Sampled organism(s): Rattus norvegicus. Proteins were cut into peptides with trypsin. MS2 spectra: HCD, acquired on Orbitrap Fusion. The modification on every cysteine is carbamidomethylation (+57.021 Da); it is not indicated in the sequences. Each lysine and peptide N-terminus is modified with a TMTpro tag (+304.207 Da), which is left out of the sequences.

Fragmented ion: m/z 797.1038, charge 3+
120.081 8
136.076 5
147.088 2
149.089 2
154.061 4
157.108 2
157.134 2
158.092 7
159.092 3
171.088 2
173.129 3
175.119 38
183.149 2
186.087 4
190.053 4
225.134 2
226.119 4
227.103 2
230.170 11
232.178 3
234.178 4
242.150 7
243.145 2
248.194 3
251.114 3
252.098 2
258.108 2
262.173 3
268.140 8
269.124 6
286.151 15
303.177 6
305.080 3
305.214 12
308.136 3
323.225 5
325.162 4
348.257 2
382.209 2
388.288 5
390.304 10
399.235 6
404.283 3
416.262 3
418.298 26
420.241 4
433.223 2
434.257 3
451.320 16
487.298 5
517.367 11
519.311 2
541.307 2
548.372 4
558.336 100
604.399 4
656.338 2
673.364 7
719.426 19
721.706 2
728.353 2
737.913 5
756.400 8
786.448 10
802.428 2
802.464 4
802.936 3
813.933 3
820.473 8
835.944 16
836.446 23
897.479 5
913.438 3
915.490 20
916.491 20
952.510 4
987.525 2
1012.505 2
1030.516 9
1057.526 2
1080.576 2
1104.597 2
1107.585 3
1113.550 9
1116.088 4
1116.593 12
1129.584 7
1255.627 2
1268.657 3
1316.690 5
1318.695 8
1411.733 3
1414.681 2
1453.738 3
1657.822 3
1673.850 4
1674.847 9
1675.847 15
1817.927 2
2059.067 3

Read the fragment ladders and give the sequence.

The precursor sits at m/z 797.1038 with charge 3+, so the neutral mass is 2388.290 Da.

y series | from C-terminus | start H2O + H+ (19.018):
y1 175.119: +156.101 = R
y2 303.177: +128.058 = Q
y3 416.262: +113.085 = L/I
y4 487.298: +71.036 = A
y5 558.336: +71.038 = A
y6 673.364: +115.028 = D
y7 786.448: +113.084 = L/I
y8 915.490: +129.042 = E
y9 1030.516: +115.026 = D
y10 1129.584: +99.068 = V
Delta (MH+ - last y): 1259.71 = a stretch that the mass alone does not identify

b ladder (N-terminus first), start = proton (1.007):
b1 418.298: +417.291 = L/I with the terminal +304.21
b2 517.367: +99.069 = V
b3 604.399: +87.032 = S
b4 719.426: +115.027 = D
b5 820.473: +101.047 = T

The complement of y 1129.584 lies 440.25 from b 820.473: a stretch that the mass alone does not identify

Sequence with mass gaps: LVSDT(440.25 Da)VDELDAALQR. Each L may be isoleucine.

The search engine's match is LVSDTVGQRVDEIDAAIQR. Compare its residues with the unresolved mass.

- VGQR: calculated 440.250, observed 440.25
The peptide's calculated mass is 2388.293 Da.

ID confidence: high, 99%
Assignments: 157.108 is y1-H2O+; 158.092 is y1-NH3+; 175.119 is y1+; 186.087 is int. GQ; 242.150 is int. IQ; 258.108 is int. DAA; 286.151 is y2-NH3+; 303.177 is y2+; 305.214 is whole tag; 390.304 is a1+; 399.235 is y3-NH3+; 416.262 is y3+; 418.298 is b1+; 487.298 is y4+; 517.367 is b2+; 541.307 is y5-NH3+; 558.336 is y5+; 604.399 is b3+; 656.338 is y6-NH3+; 673.364 is y6+; 719.426 is b4+; 737.913 is b11++; 786.448 is y7+; 802.428 is b12++; 802.464 is b5-H2O+; 802.936 is b12++ isotope; 820.473 is b5+; 835.944 is y15++; 836.446 is y15++ isotope; 897.479 is y8-H2O+; 915.490 is y8+; 916.491 is b14++; 987.525 is b16++; 1012.505 is y9-H2O+; 1030.516 is y9+; 1129.584 is y10+; 1268.657 is y11-NH3+; 1453.738 is y13-NH3+